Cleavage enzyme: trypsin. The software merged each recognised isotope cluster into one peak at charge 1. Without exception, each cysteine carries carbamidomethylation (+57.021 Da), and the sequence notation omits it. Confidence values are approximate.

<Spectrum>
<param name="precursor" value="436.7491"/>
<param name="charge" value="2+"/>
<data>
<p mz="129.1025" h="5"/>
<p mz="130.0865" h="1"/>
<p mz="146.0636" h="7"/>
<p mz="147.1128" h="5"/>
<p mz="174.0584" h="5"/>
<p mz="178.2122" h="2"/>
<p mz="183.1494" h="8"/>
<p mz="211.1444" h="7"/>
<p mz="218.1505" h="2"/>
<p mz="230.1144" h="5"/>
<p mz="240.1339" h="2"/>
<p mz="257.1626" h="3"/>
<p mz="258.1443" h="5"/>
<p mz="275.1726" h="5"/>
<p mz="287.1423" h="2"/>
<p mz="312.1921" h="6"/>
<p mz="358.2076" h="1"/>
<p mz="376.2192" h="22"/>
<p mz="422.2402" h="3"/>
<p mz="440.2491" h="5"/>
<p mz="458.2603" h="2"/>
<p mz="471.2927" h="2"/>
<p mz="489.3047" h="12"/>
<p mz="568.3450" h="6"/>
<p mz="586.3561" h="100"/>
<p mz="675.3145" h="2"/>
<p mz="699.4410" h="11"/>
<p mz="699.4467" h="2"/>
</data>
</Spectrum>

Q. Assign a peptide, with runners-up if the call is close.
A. (+42.01)-MLPLTQK
Match confidence: secure

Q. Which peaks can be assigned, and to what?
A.
ion	m/z
y1-H2O	129.10
y1-NH3	130.09
a1	146.06
y1	147.11
b1	174.06
int LP-CO	183.15
int LP	211.14
int TQ	230.11
y2-H2O	257.16
y2-NH3	258.14
y2	275.17
b2	287.14
int PLT	312.19
y3-H2O	358.21
y3	376.22
int PLTQ	440.25
y4-H2O	471.29
y4	489.30
y5-H2O	568.35
y5	586.36
y6	699.44